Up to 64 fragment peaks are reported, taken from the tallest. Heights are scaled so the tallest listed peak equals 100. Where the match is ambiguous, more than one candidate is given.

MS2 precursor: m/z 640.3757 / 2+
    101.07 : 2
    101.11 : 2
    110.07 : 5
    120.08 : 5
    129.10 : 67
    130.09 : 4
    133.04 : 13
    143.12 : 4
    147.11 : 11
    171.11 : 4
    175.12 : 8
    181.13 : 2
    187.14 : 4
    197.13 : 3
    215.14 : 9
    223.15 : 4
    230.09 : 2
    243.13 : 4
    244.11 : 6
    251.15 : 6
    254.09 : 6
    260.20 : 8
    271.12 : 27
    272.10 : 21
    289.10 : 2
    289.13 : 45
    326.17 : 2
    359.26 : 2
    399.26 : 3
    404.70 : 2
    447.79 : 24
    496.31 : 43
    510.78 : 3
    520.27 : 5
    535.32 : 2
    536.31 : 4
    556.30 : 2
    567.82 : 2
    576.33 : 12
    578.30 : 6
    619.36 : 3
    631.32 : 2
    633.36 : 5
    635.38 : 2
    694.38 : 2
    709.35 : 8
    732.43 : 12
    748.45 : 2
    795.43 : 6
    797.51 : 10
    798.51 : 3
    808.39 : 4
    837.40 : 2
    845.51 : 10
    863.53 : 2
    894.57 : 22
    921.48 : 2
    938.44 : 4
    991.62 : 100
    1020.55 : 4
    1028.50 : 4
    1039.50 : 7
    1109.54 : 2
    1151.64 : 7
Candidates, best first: {"KC[Carbamidomethyl]PPPEVLVIK": 0.99}
Cleavages seen: 8 of 10
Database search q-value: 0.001
Source protein: SUEL-type lectin domain-containing protein (NEZAVI_LOCUS4998, A0A9P0E5X3)
Residues: 19-29
Taxon: Nezara viridula
Peak identities:
m/z 147.11: y1
m/z 260.20: y2
m/z 359.26: y3
m/z 797.51: y7
m/z 399.26: y7²⁺
m/z 894.57: y8
m/z 447.79: y8²⁺
m/z 991.62: y9
m/z 496.31: y9²⁺
m/z 1151.64: y10
m/z 576.33: y10²⁺
m/z 289.13: b2
m/z 808.39: b7
m/z 404.70: b7²⁺
m/z 921.48: b8
m/z 1020.55: b9
m/z 510.78: b9²⁺
m/z 129.10: y1-H2O
m/z 130.09: y1-NH3
m/z 567.82: y10-NH3²⁺
m/z 271.12: b2-H2O
m/z 272.10: b2-NH3
m/z 101.11: a1
m/z 326.17: internal-PEV
m/z 520.27: internal-PPPEV
m/z 633.36: internal-PPPEVL
m/z 635.38: internal-PPEVLV
m/z 133.04: imm C(cam)

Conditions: The biological material was derived from Nezara viridula. Conditions of this sample: material: salivary glands; sex and stage: mature female; extract: soluble protein extract, trypsin digest. Peptides were produced with trypsin as the protease. The spectra were recorded on Q Exactive Plus.